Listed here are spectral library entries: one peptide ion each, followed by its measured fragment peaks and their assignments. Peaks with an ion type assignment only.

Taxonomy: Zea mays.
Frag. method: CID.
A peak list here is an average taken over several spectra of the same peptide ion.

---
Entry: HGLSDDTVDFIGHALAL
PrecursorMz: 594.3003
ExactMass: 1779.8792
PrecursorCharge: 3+
mz_array: [510.215,544.231,607.237,625.245,694.415,697.813,698.307,708.276,726.297,733.334,789.865,790.372,816.391,825.376,841.481,940.394,956.509,1087.448]
intensity_array: [4060,1975,1560,8184,2556,5557,3152,5537,10000,8652,3938,5142,1390,5815,4724,3948,6099,1837]
ann: ["b5","b10²⁺","b6-H2O","b6","y7","b13²⁺","a7","b7-H2O","b7","b14²⁺","b15²⁺","b15²⁺+i","b16-H2O²⁺","b8","y8","b9","y9","b10"]
Reliability: 99%

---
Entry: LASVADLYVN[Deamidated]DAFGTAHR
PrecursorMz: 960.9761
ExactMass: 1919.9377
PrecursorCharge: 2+
mz_array: [254.145,272.155,343.227,353.212,371.222,373.165,414.265,424.248,442.259,484.258,539.274,541.276,557.284,642.373,652.357,670.368,688.343,759.379,775.858,805.435,815.419,825.392,833.429,868.906,874.403,914.484,932.496,951.961,952.461,989.436,1088.504,1251.566,1364.652,1479.677,1550.714]
intensity_array: [1195,1337,1205,1956,1294,1110,1055,1011,1381,1107,2176,2942,5511,1793,2735,3907,2448,4010,1654,860,2289,1452,3173,2633,3494,1130,2026,2128,3148,10000,7564,5280,1446,1235,1009]
ann: ["b3-H2O","b3","a4","b4-H2O","b4","internal-SVAD","a5","b5-H2O","b5","y4","b6-H2O","y5","b6","a7","b7-H2O","b7","y6","y7","y14²⁺","a8","b8-H2O","y15²⁺","b8","y16²⁺","y8","b9-H2O","b9","p-H2O²⁺","p-NH3²⁺","y9","y10","y11","y12","y13","y14"]
Reliability: 99%